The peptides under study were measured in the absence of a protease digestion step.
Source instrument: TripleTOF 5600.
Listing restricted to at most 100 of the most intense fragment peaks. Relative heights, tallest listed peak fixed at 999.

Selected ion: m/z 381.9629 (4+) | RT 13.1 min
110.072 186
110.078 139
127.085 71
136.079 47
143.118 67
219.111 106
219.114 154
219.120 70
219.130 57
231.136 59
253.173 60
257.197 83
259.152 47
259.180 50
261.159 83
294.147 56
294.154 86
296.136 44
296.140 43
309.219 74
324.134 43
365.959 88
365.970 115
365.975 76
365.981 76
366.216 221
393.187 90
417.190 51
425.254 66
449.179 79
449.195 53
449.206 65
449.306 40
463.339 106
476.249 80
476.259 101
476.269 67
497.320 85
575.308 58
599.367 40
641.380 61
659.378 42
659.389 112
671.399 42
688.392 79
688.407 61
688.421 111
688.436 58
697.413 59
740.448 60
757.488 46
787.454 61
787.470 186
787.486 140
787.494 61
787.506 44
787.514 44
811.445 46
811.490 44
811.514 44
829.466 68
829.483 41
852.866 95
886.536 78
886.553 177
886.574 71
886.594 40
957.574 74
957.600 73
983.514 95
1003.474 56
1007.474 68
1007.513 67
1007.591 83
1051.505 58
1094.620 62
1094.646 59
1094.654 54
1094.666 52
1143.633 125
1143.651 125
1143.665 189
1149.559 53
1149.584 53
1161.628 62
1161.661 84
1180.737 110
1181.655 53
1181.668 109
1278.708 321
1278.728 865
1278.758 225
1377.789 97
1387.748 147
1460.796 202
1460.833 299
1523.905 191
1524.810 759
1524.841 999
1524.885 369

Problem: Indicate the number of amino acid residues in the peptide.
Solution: 15 residues long.

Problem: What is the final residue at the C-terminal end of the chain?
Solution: Lysine, i.e. K.

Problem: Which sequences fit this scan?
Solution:
* M(ox)VPSHAVVARTVGGK	high, 95%

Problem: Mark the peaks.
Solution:
- precursor, 1524.841
- y13, 1278.728
- immonium H, 110.072
- y9, 886.553
- a2, 219.114
- y8, 787.486
- y12, 1181.668
- y14, 1377.789
- precursor-64(4+), 365.959
- y3, 261.159
- y10, 957.574
- y7, 688.407
- y11, 1094.646
- y5(2+), 231.136
- y7-17, 671.399
- y6-18, 599.367

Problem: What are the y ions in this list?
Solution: y3, y5, y7, y8, y9, y10, y11, y12, y13 and y14.

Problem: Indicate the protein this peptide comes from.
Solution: Serotransferrin (TF, Q29443, Bos taurus), residues 268 to 282.